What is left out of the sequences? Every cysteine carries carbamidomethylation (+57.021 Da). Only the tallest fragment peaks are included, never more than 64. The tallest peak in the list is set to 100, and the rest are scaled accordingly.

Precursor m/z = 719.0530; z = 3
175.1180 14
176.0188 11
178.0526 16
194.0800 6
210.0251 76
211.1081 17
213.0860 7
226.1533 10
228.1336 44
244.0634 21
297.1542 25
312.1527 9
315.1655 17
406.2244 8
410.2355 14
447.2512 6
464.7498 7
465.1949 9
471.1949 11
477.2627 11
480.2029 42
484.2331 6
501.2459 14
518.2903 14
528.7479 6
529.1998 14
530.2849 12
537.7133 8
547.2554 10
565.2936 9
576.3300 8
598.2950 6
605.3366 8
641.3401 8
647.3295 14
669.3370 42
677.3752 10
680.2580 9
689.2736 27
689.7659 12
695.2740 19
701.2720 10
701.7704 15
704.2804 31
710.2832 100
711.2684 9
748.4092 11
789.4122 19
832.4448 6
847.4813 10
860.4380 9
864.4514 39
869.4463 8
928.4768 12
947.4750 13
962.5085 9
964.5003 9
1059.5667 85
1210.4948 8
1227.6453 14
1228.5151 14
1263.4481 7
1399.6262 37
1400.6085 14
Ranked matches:
1. VQSIPKQM(ox)PAPDVATVAATSK, 99%
Mods: oxidation on M8 | Formula: C93H159N25O31S | Monoisotopic mass: 2154.1355 Da | Mass error: +0.8 ppm | Backbone bonds with an ion: 12 of 20 | Measured neutral mass: 2154.137 Da | Residues whose order the peaks leave open: V1-Q2, P5-M8, P9-A10, A18-K21
Peak annotations: 211.1081 is b2-NH3, 228.1336 is b2, 297.1542 is b3-H2O, 312.1527 is internal PDV, 315.1655 is b3, 406.2244 is y4, 410.2355 is b4-H2O, 464.7498 is b8 2+, 477.2627 is y5, 484.2331 is internal PDVAT, 501.2459 is internal PKQM(ox), 530.2849 is y11 2+, 576.3300 is y6, 598.2950 is internal PKQM(ox)P, 605.3366 is y13-H2O 2+, 669.3370 is internal PKQM(ox)PA, 677.3752 is y7, 748.4092 is y8, 832.4448 is y17-CH4SO 2+, 847.4813 is y9, 864.4514 is y17 2+, 928.4768 is b8, 962.5085 is y10, 964.5003 is y19 2+, 1059.5667 is y11, 1227.6453 is y13

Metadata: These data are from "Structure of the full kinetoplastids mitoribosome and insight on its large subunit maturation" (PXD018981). Organisms in this study: Leishmania tarentolae and Trypanosoma cruzi cruzi. Enzyme used for proteolysis: trypsin. The spectra were recorded on Q Exactive.